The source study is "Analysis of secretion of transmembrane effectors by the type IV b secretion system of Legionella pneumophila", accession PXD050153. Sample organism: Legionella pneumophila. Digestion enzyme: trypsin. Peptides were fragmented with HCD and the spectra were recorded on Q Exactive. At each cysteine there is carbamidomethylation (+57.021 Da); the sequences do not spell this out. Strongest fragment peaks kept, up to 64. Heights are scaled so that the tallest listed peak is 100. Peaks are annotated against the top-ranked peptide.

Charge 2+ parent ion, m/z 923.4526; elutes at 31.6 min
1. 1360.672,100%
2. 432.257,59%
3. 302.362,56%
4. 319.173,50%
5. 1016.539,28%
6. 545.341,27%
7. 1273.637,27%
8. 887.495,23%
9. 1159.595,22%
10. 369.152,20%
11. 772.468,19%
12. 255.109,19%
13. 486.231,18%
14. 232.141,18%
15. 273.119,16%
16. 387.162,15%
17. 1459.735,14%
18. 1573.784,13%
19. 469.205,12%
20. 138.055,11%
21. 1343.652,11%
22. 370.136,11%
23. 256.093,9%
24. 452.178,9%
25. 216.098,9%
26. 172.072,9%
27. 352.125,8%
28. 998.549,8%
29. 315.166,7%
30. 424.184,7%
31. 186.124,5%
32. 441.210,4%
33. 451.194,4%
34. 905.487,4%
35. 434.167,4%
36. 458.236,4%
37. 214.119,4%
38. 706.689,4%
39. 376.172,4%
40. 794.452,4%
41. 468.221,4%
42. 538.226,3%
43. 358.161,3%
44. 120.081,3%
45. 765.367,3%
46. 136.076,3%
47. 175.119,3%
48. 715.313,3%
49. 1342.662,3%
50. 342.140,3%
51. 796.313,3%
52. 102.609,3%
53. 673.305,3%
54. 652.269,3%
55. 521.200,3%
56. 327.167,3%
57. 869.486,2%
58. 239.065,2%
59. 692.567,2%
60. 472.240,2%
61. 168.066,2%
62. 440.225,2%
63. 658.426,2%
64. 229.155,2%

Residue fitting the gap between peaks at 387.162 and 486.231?
The interval measures 99.069 and matches valine (V), residue mass 99.068.

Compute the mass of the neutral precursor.
First m/z − 1.00728, then × 2: 1844.891 Da.

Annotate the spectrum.
175.12 (y1 +R), 232.14 (y2 +G), 319.17 (y3 +S), 432.26 (y4 +L), 545.34 (y5 +I), 658.43 (y6 +L), 772.47 (y7 +N), 887.50 (y8 +D), 1016.54 (y9 +E), 1159.60 (y10 +E[Methyl]), 1273.64 (y11 +N), 1360.67 (y12 +S), 1459.74 (y13 +V), 1573.78 (y14 +N), 172.07 (b2 +NG), 273.12 (b3 +T), 387.16 (b4 +N), 486.23 (b5 +V), 869.49 (y8-H2O), 1342.66 (y12-H2O), 1343.65 (y12-NH3), 255.11 (b3-H2O), 256.09 (b3-NH3), 369.15 (b4-H2O), 370.14 (b4-NH3), 468.22 (b5-H2O), 469.21 (b5-NH3), 458.24 (a5), 186.12 (internal NV-CO), 214.12 (internal NV), 216.10 (internal TN), 315.17 (internal TNV)

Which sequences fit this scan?
#1 NGTNVSNE[Methyl]EDNLILSGR, strong, 90%

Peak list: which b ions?
b2, b3, b4 and b5.

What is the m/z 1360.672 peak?
m/z 1360.672 is labelled y12, which refers to the last 12 residues (SNEEDNLILSGR), charge 1+.

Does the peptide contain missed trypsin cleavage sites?
No missed sites.

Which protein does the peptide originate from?
Protein HflK (hflK, A0A378K252), residues 352 to 368.